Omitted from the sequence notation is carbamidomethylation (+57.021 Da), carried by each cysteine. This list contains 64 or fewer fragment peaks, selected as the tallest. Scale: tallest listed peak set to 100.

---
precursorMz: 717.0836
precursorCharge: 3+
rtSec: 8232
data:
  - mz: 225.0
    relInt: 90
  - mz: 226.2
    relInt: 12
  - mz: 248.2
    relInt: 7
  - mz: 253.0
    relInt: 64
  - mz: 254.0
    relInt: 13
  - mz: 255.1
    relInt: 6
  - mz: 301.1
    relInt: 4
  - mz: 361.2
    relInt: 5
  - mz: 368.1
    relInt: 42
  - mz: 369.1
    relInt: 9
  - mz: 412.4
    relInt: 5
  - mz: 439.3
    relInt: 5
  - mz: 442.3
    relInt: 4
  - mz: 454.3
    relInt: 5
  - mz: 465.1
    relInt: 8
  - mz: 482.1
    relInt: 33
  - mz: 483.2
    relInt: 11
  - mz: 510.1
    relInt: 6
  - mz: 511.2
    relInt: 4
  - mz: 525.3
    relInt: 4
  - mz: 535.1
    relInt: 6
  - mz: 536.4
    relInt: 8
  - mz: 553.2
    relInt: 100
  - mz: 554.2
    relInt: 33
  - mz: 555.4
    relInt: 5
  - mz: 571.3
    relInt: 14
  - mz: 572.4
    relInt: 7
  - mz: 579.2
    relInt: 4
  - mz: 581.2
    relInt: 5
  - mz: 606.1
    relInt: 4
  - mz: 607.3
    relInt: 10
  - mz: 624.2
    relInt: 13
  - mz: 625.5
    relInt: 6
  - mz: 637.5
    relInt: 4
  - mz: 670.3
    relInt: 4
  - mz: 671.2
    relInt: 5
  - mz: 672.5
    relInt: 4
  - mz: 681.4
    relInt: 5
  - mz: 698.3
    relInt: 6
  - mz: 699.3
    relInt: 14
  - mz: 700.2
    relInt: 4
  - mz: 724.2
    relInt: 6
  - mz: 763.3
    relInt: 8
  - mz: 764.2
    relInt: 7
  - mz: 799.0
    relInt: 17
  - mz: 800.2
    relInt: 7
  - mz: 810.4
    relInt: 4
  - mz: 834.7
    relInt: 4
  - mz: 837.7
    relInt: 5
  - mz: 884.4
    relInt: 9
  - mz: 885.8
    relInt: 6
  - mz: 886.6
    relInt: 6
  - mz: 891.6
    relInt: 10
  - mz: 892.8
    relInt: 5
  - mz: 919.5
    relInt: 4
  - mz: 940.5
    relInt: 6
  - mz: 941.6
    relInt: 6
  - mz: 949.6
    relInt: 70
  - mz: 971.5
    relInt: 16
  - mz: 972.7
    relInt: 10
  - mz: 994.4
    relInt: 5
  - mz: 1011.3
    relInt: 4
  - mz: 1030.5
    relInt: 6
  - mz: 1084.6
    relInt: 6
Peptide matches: {"LTPALGQQKLYVLVFTTEK": "98%"}
Elemental formula: C101H165N23O28
Calculated mass: 2148.2194 Da
Mass error: +4.4 ppm
Explained intensity: 22%
Bonds covered: 5 of 18
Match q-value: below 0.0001
Protein match: Maltose operon periplasmic protein (malM, P03841)
Location: 148-166
Species: Escherichia coli
Order not fixed by the main ion series: L1-A4, L5-G6, Q8-L13, F15-K19
What each peak is: 625.5: y5 | 724.2: y6 | 799.0: y13²⁺ | 884.4: y15²⁺ | 553.2: b6 | 681.4: b7 | 763.3: b14²⁺ | 554.2: b6 M+1

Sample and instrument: The origin of the sample is Escherichia coli. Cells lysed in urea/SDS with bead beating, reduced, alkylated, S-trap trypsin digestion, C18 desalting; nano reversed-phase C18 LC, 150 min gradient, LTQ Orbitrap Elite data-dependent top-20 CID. The sample: material: cells. Protease for the digest: trypsin. Note that the data were acquired on LTQ Orbitrap Elite with CID fragmentation. Fragments were measured at unit resolution, so match them within 0.5 m/z.